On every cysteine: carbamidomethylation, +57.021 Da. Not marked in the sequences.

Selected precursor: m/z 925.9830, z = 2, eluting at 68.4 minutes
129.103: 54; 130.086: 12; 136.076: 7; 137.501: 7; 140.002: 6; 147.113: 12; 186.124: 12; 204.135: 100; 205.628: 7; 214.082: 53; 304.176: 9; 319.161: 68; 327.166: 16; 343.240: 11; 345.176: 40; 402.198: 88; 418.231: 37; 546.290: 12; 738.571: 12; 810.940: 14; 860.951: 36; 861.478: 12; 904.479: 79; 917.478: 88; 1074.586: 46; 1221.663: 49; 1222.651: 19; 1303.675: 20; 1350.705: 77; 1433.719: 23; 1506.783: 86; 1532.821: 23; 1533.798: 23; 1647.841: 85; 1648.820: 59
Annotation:
- 147.113: y1 +K
- 204.135: y2 +G
- 319.161: y3 +D
- 418.231: y4 +V
- 546.290: y5 +Q
- 1074.586: y10
- 1221.663: y11 +F
- 1350.705: y12 +E
- 1506.783: y14 +GV
- 860.951: y16++ +TI
- 345.176: b3 +(carb)-STI
- 402.198: b4 +G
- 1433.719: b13
- 1532.821: b14 +V
- 1647.841: b15 +D
- 129.103: y1-H2O
- 130.086: y1-NH3
- 186.124: y2-H2O
- 214.082: b2-H2O
- 327.166: b3-H2O
- 917.478: p-NH3++
Best hit: (carb)-STIGVEFATRSIQVDGK [0.99]
Theoretical neutral mass: 1849.9534 Da
Backbone bonds with an ion: 11 of 16

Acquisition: The sample was prepared from Homo sapiens. Conditions of this sample: strain: U2OS; treatment: hydroxyurea; time: 2 h; extract: His10-SUMO-2 conjugate purification (denaturing). The proteins were cleaved with trypsin. Peptide fragmentation: HCD.